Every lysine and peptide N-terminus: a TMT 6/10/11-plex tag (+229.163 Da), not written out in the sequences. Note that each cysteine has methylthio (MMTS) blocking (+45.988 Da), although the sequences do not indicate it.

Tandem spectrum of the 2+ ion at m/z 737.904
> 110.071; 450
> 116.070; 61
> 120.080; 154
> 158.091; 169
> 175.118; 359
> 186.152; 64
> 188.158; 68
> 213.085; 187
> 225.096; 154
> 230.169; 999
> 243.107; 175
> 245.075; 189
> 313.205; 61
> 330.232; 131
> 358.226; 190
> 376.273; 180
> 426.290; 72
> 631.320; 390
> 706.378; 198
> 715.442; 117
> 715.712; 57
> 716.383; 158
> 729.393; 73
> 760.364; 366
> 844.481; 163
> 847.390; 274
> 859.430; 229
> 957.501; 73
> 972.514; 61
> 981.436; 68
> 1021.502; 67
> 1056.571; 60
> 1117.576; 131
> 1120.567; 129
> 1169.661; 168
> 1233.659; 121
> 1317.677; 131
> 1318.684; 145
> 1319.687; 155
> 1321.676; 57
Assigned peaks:
175.118: y1
715.442: y7
844.481: y8
1117.576: y11
358.226: b1
631.320: b4
760.364: b5
859.430: b6
972.514: b7
158.091: y1-NH3
330.232: a1
729.393: parent-NH3 2+
230.169: cleaved tag
Top candidate: QSADEVLAAVSR
Estimated confidence: 99%
PTMs: only the fixed ones; Elemental formula: C59[13C]4H108N17[15N]O22; Share of listed intensity explained: 48%; Backbone bonds with an ion: 6 of 11; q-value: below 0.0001; From protein: Ectonucleoside triphosphate diphosphohydrolase 1 (Entpd1, P97687); Species: Rattus norvegicus; Residues whose order the peaks leave open: S2-D4, A8-S11

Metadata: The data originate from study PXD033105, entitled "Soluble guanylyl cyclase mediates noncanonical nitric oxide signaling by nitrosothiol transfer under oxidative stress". The study's record names Mus musculus and Rattus norvegicus. Digest: trypsin. The instrument was Q Exactive HF.